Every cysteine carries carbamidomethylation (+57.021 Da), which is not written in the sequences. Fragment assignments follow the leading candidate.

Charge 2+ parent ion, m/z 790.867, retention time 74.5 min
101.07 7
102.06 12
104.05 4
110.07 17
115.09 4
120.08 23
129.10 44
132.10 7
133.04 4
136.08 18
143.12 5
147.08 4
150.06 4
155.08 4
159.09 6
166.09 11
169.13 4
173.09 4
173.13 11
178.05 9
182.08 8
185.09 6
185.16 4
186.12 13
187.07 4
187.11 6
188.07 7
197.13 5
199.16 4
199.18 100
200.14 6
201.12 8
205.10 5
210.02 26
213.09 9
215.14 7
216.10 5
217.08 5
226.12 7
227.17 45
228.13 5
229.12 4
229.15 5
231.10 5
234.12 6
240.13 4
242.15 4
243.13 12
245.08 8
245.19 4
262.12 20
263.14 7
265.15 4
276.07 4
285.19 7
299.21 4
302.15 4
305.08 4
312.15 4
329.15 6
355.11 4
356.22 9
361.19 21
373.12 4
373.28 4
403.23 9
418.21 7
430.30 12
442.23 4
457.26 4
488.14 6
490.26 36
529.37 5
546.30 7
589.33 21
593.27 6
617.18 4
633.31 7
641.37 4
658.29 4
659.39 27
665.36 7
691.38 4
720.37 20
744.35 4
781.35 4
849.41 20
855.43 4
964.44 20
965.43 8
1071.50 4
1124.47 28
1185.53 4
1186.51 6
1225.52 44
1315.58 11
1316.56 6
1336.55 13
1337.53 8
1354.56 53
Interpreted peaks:
ion	m/z
y1 +L	132.10
y3 +RD	403.23
y4 +S	490.26
y5 +V	589.33
y6 +M	720.37
y7 +E	849.41
y8 +D	964.44
y9 +C	1124.47
y10 +T	1225.52
y11 +E	1354.56
b2 +LI	227.17
b3 +E	356.22
b4 +T	457.26
y2-H2O	229.12
y11-H2O	1336.55
y11-NH3	1337.53
a2	199.18
VS internal	187.11
ET-H2O internal	213.09
IE-CO internal	215.14
DE-CO internal	217.08
ET internal	231.10
IE internal	243.13
DE internal	245.08
CD internal	276.07
immonium E	102.06
immonium M	104.05
immonium C(cam)	133.04
Candidates, best first:
#1 LIETCDEMVSRDL 99%
Modified residues: only the fixed ones | Calculated mass: 1579.7222 Da | Intensity explained: 48% | Cleavages seen: 10 of 12 | Taxon: Homo sapiens

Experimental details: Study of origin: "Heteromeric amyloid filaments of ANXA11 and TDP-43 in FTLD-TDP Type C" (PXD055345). Sample organism: Homo sapiens. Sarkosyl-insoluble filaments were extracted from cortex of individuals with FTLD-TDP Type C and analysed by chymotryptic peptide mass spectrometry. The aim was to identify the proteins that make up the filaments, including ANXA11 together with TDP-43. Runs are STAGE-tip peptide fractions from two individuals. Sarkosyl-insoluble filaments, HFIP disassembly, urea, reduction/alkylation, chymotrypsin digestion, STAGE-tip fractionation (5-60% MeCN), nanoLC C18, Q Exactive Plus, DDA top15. Sample details: material: prefrontal cortex, sarkosyl-insoluble filament extract; clinical group: FTLD-TDP type C; extract: sarkosyl-insoluble, chymotrypsin digest; fraction: 1. The sample was digested using chymotrypsin. The spectra come from Q Exactive Plus, and fragmentation was by HCD.